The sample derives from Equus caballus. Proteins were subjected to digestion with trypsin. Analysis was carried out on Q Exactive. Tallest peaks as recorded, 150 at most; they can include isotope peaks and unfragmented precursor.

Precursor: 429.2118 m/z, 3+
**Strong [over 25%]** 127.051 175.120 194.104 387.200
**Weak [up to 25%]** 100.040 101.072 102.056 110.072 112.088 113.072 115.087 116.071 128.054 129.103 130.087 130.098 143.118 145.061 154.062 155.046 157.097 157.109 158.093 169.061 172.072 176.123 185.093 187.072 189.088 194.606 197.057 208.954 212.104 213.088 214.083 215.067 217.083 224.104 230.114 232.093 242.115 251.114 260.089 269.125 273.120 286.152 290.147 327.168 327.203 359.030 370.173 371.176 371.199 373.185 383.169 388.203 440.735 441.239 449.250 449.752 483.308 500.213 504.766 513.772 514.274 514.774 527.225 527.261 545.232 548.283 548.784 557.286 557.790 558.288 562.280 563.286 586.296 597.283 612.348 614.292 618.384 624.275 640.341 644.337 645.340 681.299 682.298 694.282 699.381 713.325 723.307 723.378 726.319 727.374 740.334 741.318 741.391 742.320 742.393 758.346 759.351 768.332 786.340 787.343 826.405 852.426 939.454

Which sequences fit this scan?
[Carbamidomethyl]-DSERPSGIPDR 85%

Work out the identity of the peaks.
  102.056 imm E
  112.088 imm R-17
  145.061 a1
  157.097 int PS-28
  157.109 y1-18
  158.093 y1-17
  175.120 y1
  176.123 y1 13C
  185.093 int PS
  189.088 int SE-28
  194.104 y3^2+
  194.606 y3^2+ 13C
  213.088 int PD
  217.083 int SE
  224.104 int PSG-18
  232.093 a2
  242.115 int PSG
  260.089 b2
  273.120 b4^2+
  286.152 int ER
  290.147 y2
  370.173 y3-17
  371.176 y3-17 13C
  371.199 y7^2+
  373.185 int SER
  387.200 y3
  388.203 y3 13C
  440.735 y8-17^2+
  441.239 y8-17^2+ 13C
  449.250 y8^2+
  449.752 y8^2+ 13C
  504.766 y9-18^2+
  513.772 y9^2+
  514.274 y9^2+ 13C
  514.774 y9^2+ 13C2
  527.225 b4-18
  545.232 b4
  548.283 y10-18^2+
  548.784 y10-18^2+ 13C
  557.286 y10^2+
  557.790 y10^2+ 13C
  558.288 y10^2+ 13C2
  624.275 b5-18
  644.337 y6
  645.340 y6 13C
  723.378 y7-18
  741.391 y7
  742.393 y7 13C
  758.346 a7
  759.351 a7 13C
  768.332 b7-18
  786.340 b7
  787.343 b7 13C

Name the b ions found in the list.
b2, b4 and b7.